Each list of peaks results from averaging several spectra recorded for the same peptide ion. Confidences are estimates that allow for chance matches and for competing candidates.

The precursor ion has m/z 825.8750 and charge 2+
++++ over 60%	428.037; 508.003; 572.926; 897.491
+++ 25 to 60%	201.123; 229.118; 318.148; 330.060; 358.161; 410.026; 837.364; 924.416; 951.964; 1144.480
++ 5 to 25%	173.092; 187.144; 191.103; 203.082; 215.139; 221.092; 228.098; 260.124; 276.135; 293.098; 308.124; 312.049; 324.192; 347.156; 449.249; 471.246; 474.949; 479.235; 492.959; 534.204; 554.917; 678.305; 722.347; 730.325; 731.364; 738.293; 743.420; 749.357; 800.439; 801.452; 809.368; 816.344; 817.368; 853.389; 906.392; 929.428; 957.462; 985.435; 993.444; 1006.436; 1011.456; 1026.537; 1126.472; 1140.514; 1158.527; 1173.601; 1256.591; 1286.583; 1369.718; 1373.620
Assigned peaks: y2 +AT at 191.103 | b2 +DL at 229.118 | b3 +E at 358.161 | b4 +L at 471.246 | b7 +GGH at 722.347 | b8 +M at 853.389 | b9 +A at 924.416 | b10 +S at 1011.456 | b11 +F at 1158.527 | b12 +Q at 1286.583 | b13 +S at 1373.620 | y2-H2O at 173.092 | y3-H2O at 260.124 | y4-H2O at 347.156 | b10-H2O at 993.444 | b11-H2O at 1140.514 | b13-H2O(2+) at 678.305 | a2 at 201.123 | precursor-NH3(2+) at 817.368
Interpretation: DLELGGHMASFQSSAT - firm, 99%
Modifications: none | Chemical formula: C69H107N19O26S | Share of listed intensity explained: 25% | Bonds covered: 11 of 15 | From protein: Pyruvate dehydrogenase E1 component (aceE, P0AFG8) | Protein positions: 101-116 | Taxon: Escherichia coli

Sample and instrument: Taxon: Escherichia coli. Fragmented by HCD.